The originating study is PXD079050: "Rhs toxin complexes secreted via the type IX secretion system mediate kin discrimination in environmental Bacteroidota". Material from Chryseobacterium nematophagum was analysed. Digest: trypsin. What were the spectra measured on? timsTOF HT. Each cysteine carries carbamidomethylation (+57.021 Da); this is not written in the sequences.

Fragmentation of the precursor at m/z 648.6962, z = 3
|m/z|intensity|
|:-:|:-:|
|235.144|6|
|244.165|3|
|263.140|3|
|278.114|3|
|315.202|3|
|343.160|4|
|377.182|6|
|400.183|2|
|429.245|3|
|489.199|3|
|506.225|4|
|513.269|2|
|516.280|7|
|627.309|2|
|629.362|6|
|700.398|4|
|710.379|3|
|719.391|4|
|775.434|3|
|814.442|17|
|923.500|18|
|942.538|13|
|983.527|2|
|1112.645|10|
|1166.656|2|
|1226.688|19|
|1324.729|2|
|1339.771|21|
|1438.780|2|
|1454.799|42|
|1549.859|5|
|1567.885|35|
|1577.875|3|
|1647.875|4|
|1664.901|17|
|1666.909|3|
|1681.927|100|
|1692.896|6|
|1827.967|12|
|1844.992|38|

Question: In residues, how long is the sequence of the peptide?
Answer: A total of 18 residues.

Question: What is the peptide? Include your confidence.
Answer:
* VYNLDINGLKNALSNAPK - firm, 99%

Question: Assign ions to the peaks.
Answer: 235.144 a2 | 244.165 y2 | 263.140 b2 | 278.114 int. YN | 315.202 y3 | 343.160 int. NLD | 377.182 b3 | 400.183 int. DING | 429.245 y4 | 506.225 int. YNLD | 516.280 y5 | 629.362 y6 | 700.398 y7 | 719.391 y14-NH3++ | 775.434 y15-H2O++ | 814.442 y8 | 942.538 y9 | 1112.645 y11 | 1226.688 y12 | 1339.771 y13 | 1454.799 y14 | 1549.859 y15-H2O | 1567.885 y15 | 1664.901 y16-NH3 | 1681.927 y16 | 1827.967 y17-NH3 | 1844.992 y17

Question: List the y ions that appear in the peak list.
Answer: y2, y3, y4, y5, y6, y7, y8, y9, y11, y12, y13, y14, y15, y16 and y17.

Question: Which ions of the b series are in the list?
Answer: b2 and b3.

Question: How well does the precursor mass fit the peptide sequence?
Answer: Calc. m/z 648.6898, error +9.8 ppm.

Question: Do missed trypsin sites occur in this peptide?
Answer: Cleavage did not occur after K10; the total is 1.